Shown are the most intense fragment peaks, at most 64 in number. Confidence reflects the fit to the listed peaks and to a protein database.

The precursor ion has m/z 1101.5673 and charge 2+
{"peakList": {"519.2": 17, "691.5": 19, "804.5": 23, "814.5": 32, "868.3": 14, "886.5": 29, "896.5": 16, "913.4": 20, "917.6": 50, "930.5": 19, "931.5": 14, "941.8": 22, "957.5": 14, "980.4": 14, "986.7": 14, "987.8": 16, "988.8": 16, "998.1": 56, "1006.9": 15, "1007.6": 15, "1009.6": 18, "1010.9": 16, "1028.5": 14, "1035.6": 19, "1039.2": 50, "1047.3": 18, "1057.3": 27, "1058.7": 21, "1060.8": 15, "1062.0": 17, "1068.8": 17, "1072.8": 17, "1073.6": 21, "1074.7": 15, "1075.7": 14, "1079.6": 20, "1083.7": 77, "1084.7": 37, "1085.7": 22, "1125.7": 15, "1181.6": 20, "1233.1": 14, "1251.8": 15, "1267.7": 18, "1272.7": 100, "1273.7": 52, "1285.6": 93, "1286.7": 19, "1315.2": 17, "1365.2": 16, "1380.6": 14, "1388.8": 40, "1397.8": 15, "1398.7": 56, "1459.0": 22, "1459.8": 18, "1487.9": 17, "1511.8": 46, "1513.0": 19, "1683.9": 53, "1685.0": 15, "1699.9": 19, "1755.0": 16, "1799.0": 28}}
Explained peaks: y7 691.5, y8 804.5, y9 917.6, y11 1073.6, y13 1273.7, y14 1388.8, y15 1487.9, y17 1683.9, y18 1755.0, b5 519.2, b8 814.5, b10 1058.7, b13 1285.6, b14 1398.7, b15 1511.8, b17 1699.9, b18 1799.0, b13-18 1267.7, y11 M+1 1074.7, b13 M+1 1286.7, y17 M+1 1685.0
Best match: GFDQAPVVDEAGVILGMVTLGN
P(correct): 99%
Alternative assignments: n/a
Elemental formula: C97H156N24O32S | Calculated monoisotopic mass: 2201.1038 Da | Explained intensity: 41% | Bonds covered: 12 of 21 | Source protein: Cystathionine beta-synthase (CBS, P35520) | Position in protein: 442-463 | Protein's organism: Homo sapiens

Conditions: Sample source (organism): Homo sapiens. Sample details: strain: HEK293T; material: cells, streptavidin pull-down of biotinylated proteins; treatment: biotin; dose: 50 µM biotin; time: 18 h biotin labelling; medium: DMEM with 10% fetal bovine serum. The digest was prepared with trypsin. Fragmentation was carried out by CID, with LTQ Orbitrap Velos as the instrument. The fragment scans are low resolution (about ±0.5 m/z).